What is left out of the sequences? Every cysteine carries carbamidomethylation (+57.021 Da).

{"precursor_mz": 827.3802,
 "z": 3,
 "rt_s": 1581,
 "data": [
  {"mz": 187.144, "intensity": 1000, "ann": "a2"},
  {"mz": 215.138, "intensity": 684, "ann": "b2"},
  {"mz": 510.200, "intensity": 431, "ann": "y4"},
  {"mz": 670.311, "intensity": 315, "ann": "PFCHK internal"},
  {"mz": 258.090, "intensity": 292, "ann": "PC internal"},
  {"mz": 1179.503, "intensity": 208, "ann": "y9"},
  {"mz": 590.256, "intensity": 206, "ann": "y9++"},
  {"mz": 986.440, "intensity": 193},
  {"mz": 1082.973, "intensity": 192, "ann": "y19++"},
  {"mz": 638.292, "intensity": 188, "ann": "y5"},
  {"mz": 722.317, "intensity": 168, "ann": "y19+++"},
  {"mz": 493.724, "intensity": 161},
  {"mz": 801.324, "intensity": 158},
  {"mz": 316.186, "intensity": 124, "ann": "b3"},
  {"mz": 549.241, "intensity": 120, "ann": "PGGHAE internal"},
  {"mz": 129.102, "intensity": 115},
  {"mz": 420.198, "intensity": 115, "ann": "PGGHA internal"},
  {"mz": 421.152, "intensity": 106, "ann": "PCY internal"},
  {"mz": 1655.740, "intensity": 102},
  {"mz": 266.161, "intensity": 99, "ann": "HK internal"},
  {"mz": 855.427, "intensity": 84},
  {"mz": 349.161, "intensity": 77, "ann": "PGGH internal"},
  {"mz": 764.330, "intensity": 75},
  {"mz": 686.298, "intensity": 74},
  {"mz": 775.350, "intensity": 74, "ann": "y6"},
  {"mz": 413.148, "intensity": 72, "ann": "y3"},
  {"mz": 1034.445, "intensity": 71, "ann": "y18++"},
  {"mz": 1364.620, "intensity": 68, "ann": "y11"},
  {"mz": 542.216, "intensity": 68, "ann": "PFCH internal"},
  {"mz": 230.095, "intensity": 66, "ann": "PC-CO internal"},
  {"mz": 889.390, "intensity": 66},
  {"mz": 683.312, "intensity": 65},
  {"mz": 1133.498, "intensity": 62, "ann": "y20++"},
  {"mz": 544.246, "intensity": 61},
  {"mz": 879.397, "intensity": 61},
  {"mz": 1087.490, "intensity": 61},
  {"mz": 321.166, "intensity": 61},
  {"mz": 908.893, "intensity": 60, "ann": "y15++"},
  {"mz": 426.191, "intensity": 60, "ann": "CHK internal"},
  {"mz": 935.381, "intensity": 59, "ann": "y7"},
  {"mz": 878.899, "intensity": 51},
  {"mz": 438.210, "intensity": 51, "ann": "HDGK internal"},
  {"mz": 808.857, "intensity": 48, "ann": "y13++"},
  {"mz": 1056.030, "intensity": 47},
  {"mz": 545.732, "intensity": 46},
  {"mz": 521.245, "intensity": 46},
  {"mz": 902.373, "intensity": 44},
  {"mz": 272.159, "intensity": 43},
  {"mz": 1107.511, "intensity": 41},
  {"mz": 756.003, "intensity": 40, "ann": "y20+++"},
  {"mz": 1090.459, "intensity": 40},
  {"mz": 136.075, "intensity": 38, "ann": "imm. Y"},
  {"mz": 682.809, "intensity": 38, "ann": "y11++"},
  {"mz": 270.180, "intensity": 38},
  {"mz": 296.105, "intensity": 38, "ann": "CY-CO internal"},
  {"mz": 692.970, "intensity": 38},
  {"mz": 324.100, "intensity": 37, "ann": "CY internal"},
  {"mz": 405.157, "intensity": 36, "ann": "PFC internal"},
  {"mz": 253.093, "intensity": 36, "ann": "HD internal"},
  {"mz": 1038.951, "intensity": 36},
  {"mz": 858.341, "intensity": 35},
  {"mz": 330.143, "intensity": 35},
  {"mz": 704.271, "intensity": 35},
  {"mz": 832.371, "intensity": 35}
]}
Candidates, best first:
* TLTPGGHAEHDGKPFCHKPCYA - 99%
Modified residues: only the fixed ones | Monoisotopic mass: 2479.1161 Da | Precursor mass error: +1.1 ppm | Matched intensity: 73% | Bond coverage: 12 of 21 | From protein: Cysteine-rich protein 2 (CRIP2, P52943) | Location: 38-59 | Protein's organism: Homo sapiens | Residues whose order the peaks leave open: T1-L2, G5-H7, A8-E9, H10-D11, G12-K13, P14-F15, C20-A22

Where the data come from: The sample originates from Homo sapiens. Sample details: clinical group: histologically normal; time: fetal; material: heart; extract: basic reversed-phase peptide fractionation; method: basic reversed-phase fractionation, LTQ Orbitrap Elite; fraction: 23. The fragments were produced by HCD.